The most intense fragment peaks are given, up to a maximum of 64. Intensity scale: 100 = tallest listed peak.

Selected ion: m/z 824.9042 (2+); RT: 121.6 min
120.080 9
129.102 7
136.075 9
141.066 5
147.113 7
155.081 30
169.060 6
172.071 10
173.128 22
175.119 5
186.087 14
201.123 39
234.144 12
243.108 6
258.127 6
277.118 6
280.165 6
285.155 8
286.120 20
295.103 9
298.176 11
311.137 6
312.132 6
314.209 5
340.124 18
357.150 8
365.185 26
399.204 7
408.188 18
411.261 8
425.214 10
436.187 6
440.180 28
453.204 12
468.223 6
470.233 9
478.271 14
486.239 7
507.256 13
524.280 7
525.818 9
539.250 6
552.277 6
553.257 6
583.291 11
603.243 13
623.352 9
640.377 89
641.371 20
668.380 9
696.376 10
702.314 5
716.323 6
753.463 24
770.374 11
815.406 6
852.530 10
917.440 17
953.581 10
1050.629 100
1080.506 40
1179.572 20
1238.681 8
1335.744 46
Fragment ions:
m/z 147.113: y1 +K
m/z 234.144: y2 +S
m/z 365.185: y3 +M
m/z 478.271: y4 +I
m/z 770.374: y6 +EY
m/z 917.440: y7 +F
m/z 1080.506: y8 +Y
m/z 1179.572: y9 +V
m/z 186.087: b2 +AN
m/z 243.108: b3 +G
m/z 357.150: b4 +N
m/z 470.233: b5 +L
m/z 129.102: y1-H2O
m/z 169.060: b2-NH3
m/z 340.124: b4-NH3
m/z 453.204: b5-NH3
m/z 552.277: b6-NH3
m/z 285.155: int(GNL)
m/z 440.180: int(YFE)
m/z 539.250: int(VYFE)
m/z 603.243: int(YFEY)
m/z 120.080: immonium F
m/z 136.075: immonium Y
Possible sequences:
1. ANGNLVYFEYIMSK, probability 0.99
Modifications: none
Molecular formula: C76H113N17O22S
Theoretical neutral mass: 1647.7967 Da
Precursor error: -1.7 ppm
Explained intensity: 32%
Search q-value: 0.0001
Source protein: Prolyl 4-hydroxylase subunit alpha-1 (P4ha1, Q60715)
Residues: 241-254
Neutral mass: 1647.794 Da
Likely interfering peptide: TVIPGMPTVIPPGLTR, charge 2, m/z 824.98; its peaks: y1 175.119, b2 201.123, b3 314.209, b4 411.261, y6 640.377, b7 696.376, y7 753.463, y8 852.530, y9 953.581, y10 1050.629, y13 1335.744

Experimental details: Source species: Mus musculus. Cleaved with trypsin. For these measurements the instrument was Orbitrap Exploris 480 and fragmentation was done by HCD.